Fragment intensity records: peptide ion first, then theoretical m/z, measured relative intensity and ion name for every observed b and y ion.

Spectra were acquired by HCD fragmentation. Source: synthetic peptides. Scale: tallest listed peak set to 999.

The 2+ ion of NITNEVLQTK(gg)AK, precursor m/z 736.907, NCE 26
147.113	120	y1
218.150	150	y2
228.134	569	b2
329.182	170	b3
443.225	40	b4
460.288	150	y3
561.336	400	y4
572.267	340	b5
572.820	30	y9^2
623.344	569	y10^2
671.336	210	b6
679.886	220	y11^2
689.394	430	y5
784.420	70	b7
802.478	839	y6
901.547	559	y7
912.479	60	b8
1013.526	50	b9
1030.589	310	y8
1144.632	589	y9
1245.680	999	y10
1255.664	30	b10

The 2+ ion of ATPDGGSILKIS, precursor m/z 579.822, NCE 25
173.092	80	b2
219.134	40	y2
347.229	30	y3
460.313	20	y4
493.779	999	y10^2
544.303	10	y11^2
717.451	10	y7
774.472	40	y8
812.415	20	b9
889.499	20	y9
940.510	30	b10
986.552	170	y10

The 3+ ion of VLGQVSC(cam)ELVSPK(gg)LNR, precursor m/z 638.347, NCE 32
175.119	70	y1
213.160	210	b2
270.181	30	b3
289.162	50	y2
371.222	250	y5^2
398.240	70	b4
402.246	80	y3
414.738	140	y6^2
497.308	30	b5
584.340	20	b6
644.384	60	y4
708.867	40	y11^2
741.437	579	y5
744.371	20	b7
756.398	70	b13^2
758.401	20	y12^2
828.469	999	y6
850.941	30	y14^2
873.413	130	b8
927.537	480	y7
986.498	40	b9
1040.621	230	y8
1169.664	130	y9
1329.694	90	y10
1416.726	140	y11
1515.795	30	y12